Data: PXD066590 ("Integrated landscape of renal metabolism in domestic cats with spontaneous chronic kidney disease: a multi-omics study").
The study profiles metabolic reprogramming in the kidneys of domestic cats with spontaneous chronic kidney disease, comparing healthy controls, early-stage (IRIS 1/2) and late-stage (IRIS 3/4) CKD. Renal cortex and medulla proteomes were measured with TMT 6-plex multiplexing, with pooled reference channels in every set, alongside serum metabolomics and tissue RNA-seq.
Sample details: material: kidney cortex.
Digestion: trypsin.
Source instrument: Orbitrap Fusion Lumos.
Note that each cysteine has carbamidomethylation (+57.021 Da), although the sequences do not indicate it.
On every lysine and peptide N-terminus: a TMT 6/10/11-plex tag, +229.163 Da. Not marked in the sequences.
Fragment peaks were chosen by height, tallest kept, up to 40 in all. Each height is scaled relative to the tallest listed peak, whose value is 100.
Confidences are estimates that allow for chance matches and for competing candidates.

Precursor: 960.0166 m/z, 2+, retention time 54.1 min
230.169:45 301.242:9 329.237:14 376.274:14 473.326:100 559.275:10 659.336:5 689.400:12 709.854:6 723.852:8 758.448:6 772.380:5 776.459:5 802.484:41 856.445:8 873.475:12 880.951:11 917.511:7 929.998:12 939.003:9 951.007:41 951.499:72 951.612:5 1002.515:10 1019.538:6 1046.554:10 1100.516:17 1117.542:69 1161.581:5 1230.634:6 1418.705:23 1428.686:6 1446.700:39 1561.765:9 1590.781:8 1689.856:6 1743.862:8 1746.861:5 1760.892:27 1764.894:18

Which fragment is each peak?
y2 473.326, precursor-NH3 2+ 951.499, b7 1117.542, intact tag 230.169, y5 802.484, precursor-H2O 2+ 951.007, b10 1446.700, a10 1418.705, b7-NH3 1100.516, y1 376.274, b1 329.237, y4 689.400, b5 873.475, b6 1002.515, b7 2+ 559.275, y7 1046.554, a1 301.242, b10 2+ 723.852, y11 1590.781, b5-NH3 856.445, y6 917.511, b8 1230.634, b4 758.448, b10-H2O 1428.686, b9 2+ 659.336, b11 2+ 772.380, y8 1161.581

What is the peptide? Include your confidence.
VWSRDEDISEPK - confident, 99%

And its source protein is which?
DSBA-like thioredoxin domain-containing protein (GSTK1, A0ABI7Y9V5), residues 125 to 136.

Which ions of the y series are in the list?
y1, y2, y4, y5, y6, y7, y8 and y11.

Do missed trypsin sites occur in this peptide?
Cleavage did not occur after R4; the total is 1.

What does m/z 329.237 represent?
The ion observed at m/z 329.237 is b1. It represents the first residue (V), charge 1+.